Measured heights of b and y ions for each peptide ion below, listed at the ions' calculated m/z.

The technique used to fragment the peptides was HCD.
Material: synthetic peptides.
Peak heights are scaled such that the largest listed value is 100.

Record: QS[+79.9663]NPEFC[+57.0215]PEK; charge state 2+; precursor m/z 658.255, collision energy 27
- 147.11, int 22 y1
- 276.16, int 6 y2
- 296.06, int 9 b2
- 373.21, int 79 y3
- 453.70, int 81 y7++
- 533.24, int 58 y4
- 680.31, int 50 y5
- 809.35, int 21 y6
- 906.40, int 100 y7
- 1020.45, int 20 y8

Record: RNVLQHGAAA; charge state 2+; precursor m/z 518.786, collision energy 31
- 161.09, int 5 y2
- 289.15, int 2 y4
- 306.18, int 1 b5++
- 370.22, int 3 b3
- 374.71, int 25 b6++
- 403.23, int 82 b7++
- 426.21, int 11 y5
- 438.74, int 100 b8++
- 474.26, int 57 b9++
- 483.30, int 6 b4
- 611.36, int 31 b5
- 748.42, int 12 b6
- 805.44, int 2 b7
- 876.48, int 1 b8

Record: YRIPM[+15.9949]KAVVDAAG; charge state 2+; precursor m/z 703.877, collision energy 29
- 147.08, int 21 y2
- 218.11, int 12 y3
- 320.17, int 55 b2
- 333.14, int 10 y4
- 403.22, int 8 b6++
- 432.21, int 11 y5
- 433.26, int 81 b3
- 438.74, int 52 b7++
- 487.75, int 3 y10++
- 488.28, int 75 b8++
- 530.31, int 6 b4
- 531.28, int 9 y6
- 537.81, int 59 b9++
- 595.32, int 100 b10++
- 602.31, int 5 y7
- 622.34, int 8 y12++
- 630.84, int 76 b11++
- 666.36, int 74 b12++
- 677.34, int 50 b5
- 730.41, int 4 y8
- 805.44, int 25 b6
- 876.48, int 38 b7
- 974.50, int 7 y10
- 975.54, int 46 b8
- 1074.61, int 24 b9
- 1189.64, int 13 b10

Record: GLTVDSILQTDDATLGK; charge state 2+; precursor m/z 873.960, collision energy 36
- 147.11, int 18 y1
- 171.11, int 70 b2
- 204.13, int 68 y2
- 272.16, int 100 b3
- 317.22, int 50 y3
- 371.23, int 8 b4
- 418.27, int 58 y4
- 486.26, int 6 b5
- 489.30, int 45 y5
- 604.33, int 35 y6
- 686.37, int 5 b7
- 719.36, int 24 y7
- 820.40, int 48 y8
- 948.46, int 27 y9
- 1061.55, int 53 y10
- 1174.63, int 11 y11
- 1261.66, int 12 y12
- 1376.69, int 17 y13
- 1475.76, int 3 y14

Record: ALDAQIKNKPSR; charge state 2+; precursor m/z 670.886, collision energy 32
- 175.12, int 17 y1
- 185.13, int 30 b2
- 300.16, int 50 b3
- 359.20, int 40 y3
- 371.19, int 30 b4
- 485.79, int 13 y8++
- 487.30, int 30 y4
- 499.25, int 50 b5
- 521.31, int 80 y9++
- 578.83, int 60 y10++
- 601.34, int 60 y5
- 635.37, int 20 y11++
- 729.44, int 100 y6
- 842.52, int 73 y7
- 854.47, int 10 b8
- 970.58, int 27 y8
- 1041.62, int 13 y9
- 1156.64, int 33 y10

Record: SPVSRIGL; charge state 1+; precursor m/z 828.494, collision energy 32
- 185.09, int 33 b2
- 284.16, int 40 b3
- 302.21, int 15 y3
- 371.19, int 19 b4
- 458.31, int 9 y4
- 527.29, int 100 b5
- 545.34, int 12 y5
- 640.38, int 12 b6
- 697.40, int 21 b7
- 741.46, int 11 y7

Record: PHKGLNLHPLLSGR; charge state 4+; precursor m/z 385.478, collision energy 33
- 175.12, int 13 y1
- 232.14, int 8 y2
- 235.12, int 26 b2
- 299.84, int 3 b8+++
- 319.17, int 53 y3
- 321.70, int 13 y6++
- 363.21, int 3 b3
- 380.73, int 2 b7++
- 390.23, int 5 y7++
- 420.24, int 2 b4
- 432.26, int 100 y4
- 449.26, int 45 b8++
- 481.28, int 5 y13+++
- 497.78, int 4 b9++
- 533.32, int 2 b5
- 545.34, int 43 y5
- 554.32, int 3 b10++
- 588.85, int 4 y11++
- 642.39, int 64 y6
- 647.36, int 5 b6
- 652.89, int 4 y12++
- 760.45, int 9 b7
- 779.45, int 6 y7
- 897.51, int 2 b8

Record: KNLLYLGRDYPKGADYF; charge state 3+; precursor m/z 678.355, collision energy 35
- 166.09, int 100 y1
- 243.15, int 33 b2
- 329.15, int 70 y2
- 356.23, int 30 b3
- 469.31, int 15 b4
- 537.31, int 12 b9++
- 644.80, int 3 y11++
- 667.37, int 9 b11++
- 700.33, int 12 y6
- 701.34, int 12 y12++
- 731.41, int 12 b12++
- 759.92, int 6 b13++
- 782.88, int 18 y13++
- 795.44, int 12 b14++
- 797.38, int 15 y7
- 839.42, int 18 y14++
- 852.96, int 9 b15++
- 895.96, int 12 y15++
- 952.98, int 18 y16++
- 960.45, int 18 y8

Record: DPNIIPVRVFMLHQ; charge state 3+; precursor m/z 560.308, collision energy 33
- 147.08, int 29 y1
- 213.09, int 13 b2
- 284.14, int 26 y2
- 327.13, int 23 b3
- 397.22, int 4 y3
- 440.21, int 12 b4
- 515.29, int 2 y8++
- 528.26, int 3 y4
- 553.30, int 2 b5
- 563.81, int 100 y9++
- 620.36, int 51 y10++
- 676.90, int 15 y11++
- 733.92, int 19 y12++
- 774.40, int 1 y6
- 1126.62, int 8 y9